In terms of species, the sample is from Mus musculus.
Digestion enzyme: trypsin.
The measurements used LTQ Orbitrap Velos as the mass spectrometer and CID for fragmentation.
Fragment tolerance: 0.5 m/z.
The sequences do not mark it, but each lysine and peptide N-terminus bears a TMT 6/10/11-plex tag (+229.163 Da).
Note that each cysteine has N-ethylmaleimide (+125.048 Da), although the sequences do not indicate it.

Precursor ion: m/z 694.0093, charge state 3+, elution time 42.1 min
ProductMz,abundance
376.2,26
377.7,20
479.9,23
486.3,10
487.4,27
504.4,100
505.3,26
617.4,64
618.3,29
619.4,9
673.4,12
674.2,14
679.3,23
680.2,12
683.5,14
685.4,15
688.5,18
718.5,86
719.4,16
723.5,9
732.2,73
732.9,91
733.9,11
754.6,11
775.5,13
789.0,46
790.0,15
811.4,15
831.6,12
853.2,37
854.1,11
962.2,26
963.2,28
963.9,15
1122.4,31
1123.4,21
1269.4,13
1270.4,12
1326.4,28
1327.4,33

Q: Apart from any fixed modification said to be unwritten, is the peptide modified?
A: No modification to report.

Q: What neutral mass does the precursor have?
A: 2079.006 Da [(m/z − 1.00728) × 3].

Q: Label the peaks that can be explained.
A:
376.2,y1
377.7,y4 2+
479.9,y6 2+
486.3,y2-H2O
487.4,y10 3+ or y2-NH3
504.4,y2
505.3,y2 M+1
617.4,y3
618.3,y3 M+1
723.5,b9-H2O 2+
732.2,b9 2+
754.6,y4
789.0,b10 2+
811.4,y5
853.2,b11 2+
1122.4,b6
1123.4,b6 M+1
1269.4,b7
1270.4,b7 M+1
1326.4,b8

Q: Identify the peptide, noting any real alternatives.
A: CYSCGEFGHIQK, very strong

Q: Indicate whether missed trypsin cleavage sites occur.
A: None present.

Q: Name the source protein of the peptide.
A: CCHC-type zinc finger nucleic acid binding protein (Cnbp, P53996), residues 120 to 131.

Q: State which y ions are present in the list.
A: y1, y2, y3, y4, y5 and y6.

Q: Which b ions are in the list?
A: b6, b7, b8, b9, b10 and b11.